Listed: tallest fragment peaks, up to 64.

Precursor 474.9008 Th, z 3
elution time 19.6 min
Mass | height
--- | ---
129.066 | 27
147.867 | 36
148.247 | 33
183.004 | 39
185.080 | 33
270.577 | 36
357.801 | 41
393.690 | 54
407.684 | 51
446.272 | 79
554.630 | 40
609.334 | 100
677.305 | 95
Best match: RNYDGAHYLASR - very likely
Mods: none | Chemical formula: C61H91N21O19 | Calculated monoisotopic mass: 1421.6800 Da | Precursor mass error: +0.4 ppm | Bonds covered: 3 of 11 | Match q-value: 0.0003 | Measured neutral mass: 1421.681 Da | Residues whose order the peaks leave open: R1-A6, L9-R12
Assignments: 129.066 = int. GA | 407.684 = b7 2+ | 446.272 = y4 | 609.334 = y5 | 677.305 = b6

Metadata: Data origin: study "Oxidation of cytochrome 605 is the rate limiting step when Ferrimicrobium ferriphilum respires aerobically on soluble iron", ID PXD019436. Source species: Ferrimicrobium acidiphilum DSM 19497. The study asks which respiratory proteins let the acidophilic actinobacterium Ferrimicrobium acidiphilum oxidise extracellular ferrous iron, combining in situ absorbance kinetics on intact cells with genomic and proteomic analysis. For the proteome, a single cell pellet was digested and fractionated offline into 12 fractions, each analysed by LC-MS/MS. The sample: strain: DSM 19497; material: cells. Protein digestion was performed with trypsin. Acquisition details: instrument Orbitrap Fusion, fragmentation HCD.